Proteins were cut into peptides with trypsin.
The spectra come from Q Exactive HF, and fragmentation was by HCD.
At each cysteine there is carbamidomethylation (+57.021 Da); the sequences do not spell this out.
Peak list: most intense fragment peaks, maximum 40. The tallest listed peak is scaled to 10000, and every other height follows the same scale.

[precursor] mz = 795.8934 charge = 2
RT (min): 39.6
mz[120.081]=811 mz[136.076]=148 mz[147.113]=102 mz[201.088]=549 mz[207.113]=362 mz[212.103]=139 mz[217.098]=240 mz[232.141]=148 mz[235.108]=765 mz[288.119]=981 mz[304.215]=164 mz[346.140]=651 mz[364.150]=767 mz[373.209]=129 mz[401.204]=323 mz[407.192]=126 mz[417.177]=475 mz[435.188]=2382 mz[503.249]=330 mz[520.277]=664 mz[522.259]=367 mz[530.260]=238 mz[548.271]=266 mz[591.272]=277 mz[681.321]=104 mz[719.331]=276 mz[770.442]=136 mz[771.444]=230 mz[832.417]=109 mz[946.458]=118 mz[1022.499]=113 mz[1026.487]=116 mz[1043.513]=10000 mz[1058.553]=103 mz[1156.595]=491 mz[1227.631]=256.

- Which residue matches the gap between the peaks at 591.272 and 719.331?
  The residue matching the gap of 128.059 is glutamine (Q), residue mass 128.059.

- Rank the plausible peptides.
  FSEAIPNIQTEEGR
Estimated probability: 99%

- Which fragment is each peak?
  - imm(F), 120.08
- EA internal, 201.09
- a2, 207.11
- PN internal, 212.10
- b2-H2O, 217.10
- y2, 232.14
- b2, 235.11
- SEA internal, 288.12
- b3-H2O, 346.14
- b3, 364.15
- SEAI internal, 401.20
- a4, 407.19
- b4-H2O, 417.18
- b4, 435.19
- a5, 520.28
- y9++, 522.26
- b5-H2O, 530.26
- b5, 548.27
- y5, 591.27
- y6, 719.33
- y7, 832.42
- y8, 946.46
- y9-NH3, 1026.49
- y9, 1043.51
- y10, 1156.60
- y11, 1227.63

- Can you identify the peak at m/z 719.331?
  The peak at m/z 719.331 is y6: the last 6 residues (QTEEGR), charge 1+.

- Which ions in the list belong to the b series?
  b2, b3, b4 and b5.

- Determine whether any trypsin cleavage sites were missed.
  There are none.

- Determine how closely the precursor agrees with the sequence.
  We calculate m/z 795.8916, so the error is +2.3 ppm.